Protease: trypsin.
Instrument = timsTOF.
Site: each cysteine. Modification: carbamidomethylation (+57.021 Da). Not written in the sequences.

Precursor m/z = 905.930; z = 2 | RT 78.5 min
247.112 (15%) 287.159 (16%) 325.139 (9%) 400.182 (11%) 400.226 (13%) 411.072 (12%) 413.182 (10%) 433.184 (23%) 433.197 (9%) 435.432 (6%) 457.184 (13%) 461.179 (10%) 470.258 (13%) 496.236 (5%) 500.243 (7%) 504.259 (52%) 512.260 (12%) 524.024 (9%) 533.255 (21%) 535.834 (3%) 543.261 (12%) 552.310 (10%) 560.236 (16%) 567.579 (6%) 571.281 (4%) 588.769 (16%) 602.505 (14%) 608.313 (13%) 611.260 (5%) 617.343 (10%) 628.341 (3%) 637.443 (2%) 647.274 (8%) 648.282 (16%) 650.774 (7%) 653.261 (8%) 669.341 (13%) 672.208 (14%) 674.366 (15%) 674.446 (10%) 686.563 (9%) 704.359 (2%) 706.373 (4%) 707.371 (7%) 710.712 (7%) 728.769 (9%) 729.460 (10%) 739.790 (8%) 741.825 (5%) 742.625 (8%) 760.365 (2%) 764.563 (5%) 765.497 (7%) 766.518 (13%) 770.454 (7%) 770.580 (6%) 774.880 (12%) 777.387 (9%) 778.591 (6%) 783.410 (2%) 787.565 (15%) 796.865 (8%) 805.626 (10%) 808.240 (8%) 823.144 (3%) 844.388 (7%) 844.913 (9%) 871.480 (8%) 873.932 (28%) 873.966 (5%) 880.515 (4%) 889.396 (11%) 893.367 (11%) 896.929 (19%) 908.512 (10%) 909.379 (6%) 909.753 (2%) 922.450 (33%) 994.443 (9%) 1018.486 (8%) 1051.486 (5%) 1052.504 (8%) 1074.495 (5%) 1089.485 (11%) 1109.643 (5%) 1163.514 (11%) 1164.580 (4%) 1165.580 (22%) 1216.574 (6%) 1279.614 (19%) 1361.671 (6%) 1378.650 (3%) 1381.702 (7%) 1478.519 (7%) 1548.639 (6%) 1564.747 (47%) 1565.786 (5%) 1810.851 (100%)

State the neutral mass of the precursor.
1809.845 Da. Working: subtract the proton mass 1.00728 from the m/z, then multiply by 2.

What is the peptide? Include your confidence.
M[+15.9949]VWVDLEM[+15.9949]TGLDIEK
P(correct): 99%

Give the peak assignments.
504.259 -> y4+, 617.343 -> y5+, 674.366 -> y6+, 922.450 -> y8+, 1051.486 -> y9+, 1164.580 -> y10+, 1279.614 -> y11+, 1378.650 -> y12+, 1564.747 -> y13+, 247.112 -> b2+, 433.184 -> b3+, 647.274 -> b5+, 760.365 -> b6+, 889.396 -> b7+, 1361.671 -> y12-NH3+, 896.929 -> parent-H2O++, 1810.851 -> parent+, 500.243 -> int(VWVD)

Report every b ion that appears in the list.
b2, b3, b5, b6 and b7.

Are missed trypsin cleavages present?
No missed sites.